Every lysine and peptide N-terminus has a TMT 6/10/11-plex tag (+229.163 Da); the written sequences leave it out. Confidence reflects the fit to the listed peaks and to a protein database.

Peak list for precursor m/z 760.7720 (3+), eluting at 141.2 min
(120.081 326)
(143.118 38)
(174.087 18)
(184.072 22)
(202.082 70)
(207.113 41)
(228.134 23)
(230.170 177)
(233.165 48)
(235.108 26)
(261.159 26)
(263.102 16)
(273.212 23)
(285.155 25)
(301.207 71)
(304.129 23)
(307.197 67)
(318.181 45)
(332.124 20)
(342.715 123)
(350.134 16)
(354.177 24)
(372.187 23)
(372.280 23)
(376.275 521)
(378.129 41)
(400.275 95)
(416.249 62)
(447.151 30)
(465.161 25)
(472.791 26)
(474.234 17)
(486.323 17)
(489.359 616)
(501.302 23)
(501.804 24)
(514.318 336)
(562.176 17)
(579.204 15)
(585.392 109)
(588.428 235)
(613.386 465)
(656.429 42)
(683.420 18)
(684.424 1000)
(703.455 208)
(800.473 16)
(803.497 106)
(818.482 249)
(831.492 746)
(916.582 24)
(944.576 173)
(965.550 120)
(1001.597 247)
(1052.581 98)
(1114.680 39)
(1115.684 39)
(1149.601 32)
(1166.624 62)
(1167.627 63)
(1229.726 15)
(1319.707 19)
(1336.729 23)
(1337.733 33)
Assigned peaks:
m/z 376.275: y1+ +K
m/z 489.359: y2+ +L
m/z 588.428: y3+ +V
m/z 703.455: y4+ +D
m/z 818.482: y5+ +D
m/z 965.550: y6+ +F
m/z 1052.581: y7+ +S
m/z 1166.624: y8+ +N
m/z 1336.729: y10+ +GL
m/z 301.207: b1+ +A
m/z 400.275: b2+ +V
m/z 514.318: b3+ +N
m/z 613.386: b4+ +V
m/z 684.424: b5+ +A
m/z 831.492: b6+ +F
m/z 944.576: b7+ +I
m/z 1001.597: b8+ +G
m/z 1114.680: b9+ +L
m/z 800.473: y5-H2O+
m/z 1149.601: y8-NH3+
m/z 1319.707: y10-NH3+
m/z 273.212: a1+
m/z 372.280: a2+
m/z 486.323: a3+
m/z 585.392: a4+
m/z 656.429: a5+
m/z 803.497: a6+
m/z 916.582: a7+
m/z 174.087: internal NS-CO
m/z 184.072: internal NS-H2O
m/z 202.082: internal NS
m/z 207.113: internal SF-CO
m/z 228.134: internal LN
m/z 233.165: internal FI-CO
m/z 235.108: internal SF
m/z 261.159: internal FI
m/z 263.102: internal FD
m/z 285.155: internal NVA
m/z 318.181: internal VAF
m/z 332.124: internal SFD-H2O
m/z 350.134: internal SFD
m/z 372.187: internal GLNS
m/z 378.129: internal FDD
m/z 465.161: internal SFDD
m/z 120.081: immonium F
m/z 230.170: cleaved tag
m/z 1115.684: b9+ 13C
m/z 1167.627: y8+ 13C
m/z 1337.733: y10+ 13C
ID: AVNVAFIGLNSFDDVLK (0.99)
PTMs: only the fixed ones; Theoretical neutral mass: 2279.2931 Da; Intensity explained: 93%; Cleavages seen: 16 of 16; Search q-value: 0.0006; Neutral mass: 2279.294 Da; Residues the ladder does not order: none

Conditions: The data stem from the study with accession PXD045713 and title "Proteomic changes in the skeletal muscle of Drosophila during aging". Sample from Drosophila melanogaster. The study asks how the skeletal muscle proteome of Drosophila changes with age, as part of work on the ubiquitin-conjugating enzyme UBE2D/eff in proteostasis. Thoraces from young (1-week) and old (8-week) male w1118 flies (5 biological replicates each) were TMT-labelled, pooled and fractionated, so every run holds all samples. Sample conditions: run type: fraction series; strain: w1118; material: thorax (skeletal muscle), male; mixed conditions: age 1 week and 8 weeks; fraction: 7. Digest: trypsin. Fragmentation: HCD; instrument: Orbitrap Fusion.